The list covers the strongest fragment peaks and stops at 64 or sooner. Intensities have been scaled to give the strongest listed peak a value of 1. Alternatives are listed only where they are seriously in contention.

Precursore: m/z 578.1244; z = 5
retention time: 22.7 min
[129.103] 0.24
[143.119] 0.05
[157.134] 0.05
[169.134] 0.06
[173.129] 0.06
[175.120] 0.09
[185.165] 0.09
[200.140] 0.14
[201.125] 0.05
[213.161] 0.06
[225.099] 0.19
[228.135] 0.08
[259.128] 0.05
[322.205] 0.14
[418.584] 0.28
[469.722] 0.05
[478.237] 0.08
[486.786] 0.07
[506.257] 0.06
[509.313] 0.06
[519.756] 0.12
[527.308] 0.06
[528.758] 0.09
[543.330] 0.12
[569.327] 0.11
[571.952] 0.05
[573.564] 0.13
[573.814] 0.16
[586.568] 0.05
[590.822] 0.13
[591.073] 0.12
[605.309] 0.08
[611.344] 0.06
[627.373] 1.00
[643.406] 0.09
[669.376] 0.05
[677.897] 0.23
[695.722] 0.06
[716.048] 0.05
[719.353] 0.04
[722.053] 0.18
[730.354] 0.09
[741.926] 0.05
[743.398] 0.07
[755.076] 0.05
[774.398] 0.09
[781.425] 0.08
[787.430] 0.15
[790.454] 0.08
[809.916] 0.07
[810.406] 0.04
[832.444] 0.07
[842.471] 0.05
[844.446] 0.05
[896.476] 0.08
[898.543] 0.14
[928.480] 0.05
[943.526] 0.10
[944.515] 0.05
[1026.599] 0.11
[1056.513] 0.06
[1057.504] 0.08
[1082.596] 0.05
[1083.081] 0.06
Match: NLVTVPVGTTLEEAKHHLHQHRIEK, 0.90
Precursor mass error: +8.0 ppm
Intensity explained: 18%
Backbone bonds with an ion: 6 of 24
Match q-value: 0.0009
From protein: Inosine-5'-monophosphate dehydrogenase (guaB, Q72D85)
Protein positions: 157-181
Species: Nitratidesulfovibrio vulgaris
Measured neutral mass: 2885.586 Da
Residues the ladder does not order: N1-L2, V3-V5, G8-L11, E12-H21, R22-K25
Assigned peaks: y1-H2O 129.103, a2 200.140, b2 228.135, y2-NH3 259.128, b5-H2O 509.313, y9-NH3^2 590.822, y18^3 722.053, y19^3 755.076, b21^3 781.425, y20^3 787.430, y14^2 896.476

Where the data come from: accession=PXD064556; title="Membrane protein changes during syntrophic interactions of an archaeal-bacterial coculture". The study's record names Nitratidesulfovibrio vulgaris str. Hildenborough and Methanococcus maripaludis S2. Conditions of this sample: material: whole cells; medium: CCMA medium, anaerobic, 37 °C; time: stationary phase. Digestion protease: trypsin. Measured on Orbitrap Exploris 480 (HCD).